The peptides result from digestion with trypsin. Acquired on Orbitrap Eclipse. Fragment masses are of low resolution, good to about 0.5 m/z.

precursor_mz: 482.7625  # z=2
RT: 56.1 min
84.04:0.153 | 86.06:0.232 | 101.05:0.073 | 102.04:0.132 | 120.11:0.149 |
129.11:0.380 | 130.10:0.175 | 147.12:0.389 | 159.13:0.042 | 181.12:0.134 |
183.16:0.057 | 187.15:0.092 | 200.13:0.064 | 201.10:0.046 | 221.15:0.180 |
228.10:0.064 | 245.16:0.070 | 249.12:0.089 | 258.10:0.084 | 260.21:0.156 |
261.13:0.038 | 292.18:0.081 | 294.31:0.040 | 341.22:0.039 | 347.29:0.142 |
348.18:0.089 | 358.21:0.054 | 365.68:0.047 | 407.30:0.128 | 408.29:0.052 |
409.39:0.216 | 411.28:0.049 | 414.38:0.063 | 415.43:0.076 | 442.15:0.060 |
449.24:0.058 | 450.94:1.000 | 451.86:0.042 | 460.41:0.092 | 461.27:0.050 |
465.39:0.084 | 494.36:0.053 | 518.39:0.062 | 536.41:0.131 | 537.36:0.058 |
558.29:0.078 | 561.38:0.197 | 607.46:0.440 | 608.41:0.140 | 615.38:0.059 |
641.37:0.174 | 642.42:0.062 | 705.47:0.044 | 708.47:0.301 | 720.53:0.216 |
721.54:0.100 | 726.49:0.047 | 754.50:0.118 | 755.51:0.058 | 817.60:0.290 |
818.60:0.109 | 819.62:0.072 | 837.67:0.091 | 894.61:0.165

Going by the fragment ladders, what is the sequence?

The uncharged mass of the precursor at m/z 482.7625 (2+) is 963.510 Da.

y-ion ladder, read starting at the C-terminus, from H2O plus a proton (19.018):
y1 147.12: +128.10 = K/Q
y2 260.21: +113.09 = L/I
y3 407.30: +147.09 = F
y4 536.41: +129.11 = E
y5 607.46: +71.05 = A
y6 720.53: +113.07 = L/I
y7 817.60: +97.07 = P
The last y ion falls 146.92 short of MH+, which corresponds to possibly F, or M(+15.99)

We read the b series from the N-terminus, starting from a proton (1.007):
b2 245.16: +244.15 = a gap (could be D + E, or F + P, or L/I + M, or M(+15.99) + P, in either order)
b3 358.21: +113.05 = L/I
b5 558.29: +200.08 = a gap (could be A + E, or L/I + S, or T + V, in either order)
b6 705.47: +147.18 = F
From the final b ion to the full peptide (MH+, water subtracted): 241.04 = a gap (could be K/Q + L/I, in either order)

Together the steps give (146.92 Da)PLAEFL(K/Q), with each open stretch written as its mass. Leu and Ile weigh the same, so both are written L.

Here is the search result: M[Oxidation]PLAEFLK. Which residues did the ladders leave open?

Gap 146.92 -> M[Oxidation] (147.035)
Whole peptide: calculated 963.510 Da, measured 963.510.

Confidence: firm
Fragment annotation:
86.06  L/I immonium
129.11  y1-H2O
147.12  y1
245.16  b2
260.21  y2
341.22  b3-NH3
358.21  b3
407.30  y3
409.39  y7²⁺
411.28  b4-H2O
518.39  y4-H2O
536.41  y4
537.36  y4 13C
558.29  b5
607.46  y5
608.41  y5 13C
705.47  b6
720.53  y6
721.54  y6 13C
817.60  y7
818.60  y7 13C